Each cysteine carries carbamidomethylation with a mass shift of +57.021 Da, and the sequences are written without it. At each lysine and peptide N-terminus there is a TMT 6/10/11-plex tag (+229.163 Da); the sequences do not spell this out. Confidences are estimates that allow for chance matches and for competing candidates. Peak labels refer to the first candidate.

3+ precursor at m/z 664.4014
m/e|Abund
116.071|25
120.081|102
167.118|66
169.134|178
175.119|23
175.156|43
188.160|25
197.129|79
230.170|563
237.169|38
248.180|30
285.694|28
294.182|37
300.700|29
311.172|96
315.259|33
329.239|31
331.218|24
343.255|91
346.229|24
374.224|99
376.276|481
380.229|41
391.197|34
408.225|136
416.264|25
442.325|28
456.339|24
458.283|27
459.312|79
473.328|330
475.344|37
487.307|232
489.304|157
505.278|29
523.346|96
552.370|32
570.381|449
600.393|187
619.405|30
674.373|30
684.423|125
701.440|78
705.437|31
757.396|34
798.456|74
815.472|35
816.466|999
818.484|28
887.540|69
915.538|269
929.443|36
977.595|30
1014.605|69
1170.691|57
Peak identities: 376.276 = y1 +K, 473.328 = y2 +P, 237.169 = y2(2+), 570.381 = y3 +P, 285.694 = y3(2+), 684.423 = y4 +N, 977.595 = y7 +PPV, 489.304 = y7(2+), 374.224 = b2 +GS, 487.307 = b3 +L, 600.393 = b4 +L, 701.440 = b5 +T, 816.466 = b6 +D, 915.538 = b7 +V, 1014.605 = b8 +V, 552.370 = y3-H2O, 798.456 = b6-H2O, 346.229 = a2, 459.312 = a3, 887.540 = a7, 169.134 = internal VP-CO, 197.129 = internal VP, 294.182 = internal VPP, 311.172 = internal PVN, 408.225 = internal PPVN, 505.278 = internal PPVNP, 230.170 = intact tag
Best hit: GSLLTDVVPPVNPPK
Match confidence: very high
Monoisotopic mass: 1990.1869 Da | Error: -2.3 ppm | Backbone bonds with an ion: 11 of 14 | Protein match: Calmegin (clgn, Q08BY9) | Organism: Danio rerio | Order not fixed by the main ion series: G1-S2, P9-V11

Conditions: Source species: Danio rerio. Experimental condition: material: testis; time: 21 days exposure. Proteolytic enzyme: trypsin. MS instrument: Q Exactive.